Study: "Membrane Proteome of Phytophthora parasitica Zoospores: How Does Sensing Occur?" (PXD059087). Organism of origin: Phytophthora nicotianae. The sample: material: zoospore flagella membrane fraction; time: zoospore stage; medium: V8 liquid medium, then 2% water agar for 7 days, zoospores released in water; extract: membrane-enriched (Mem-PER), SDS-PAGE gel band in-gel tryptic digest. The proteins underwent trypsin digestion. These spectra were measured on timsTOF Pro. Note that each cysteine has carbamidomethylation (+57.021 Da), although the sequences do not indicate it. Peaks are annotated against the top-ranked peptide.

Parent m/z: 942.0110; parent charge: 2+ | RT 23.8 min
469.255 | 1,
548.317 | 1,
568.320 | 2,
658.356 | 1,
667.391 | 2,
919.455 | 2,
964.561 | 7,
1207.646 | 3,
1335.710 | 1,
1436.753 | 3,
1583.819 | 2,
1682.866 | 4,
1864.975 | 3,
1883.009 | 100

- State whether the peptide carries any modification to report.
  No.

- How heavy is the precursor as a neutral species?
  Multiplying (m/z − 1.00728) by 2 gives a neutral mass of 1882.007 Da.

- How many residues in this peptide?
  It contains 18 residues.

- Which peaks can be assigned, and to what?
  - y4, 469.255
- y5, 568.320
- y6, 667.391
- y9, 964.561
- y12, 1207.646
- y13, 1335.710
- y14, 1436.753
- y15, 1583.819
- y16, 1682.866
- b5, 548.317
- b9, 919.455
- b6-H2O, 658.356
- p, 1883.009

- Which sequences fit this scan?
  TVVFTQGADPTVVVHQGK
Est. probability: 99%
Close rivals: none

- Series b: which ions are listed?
  b5 and b9.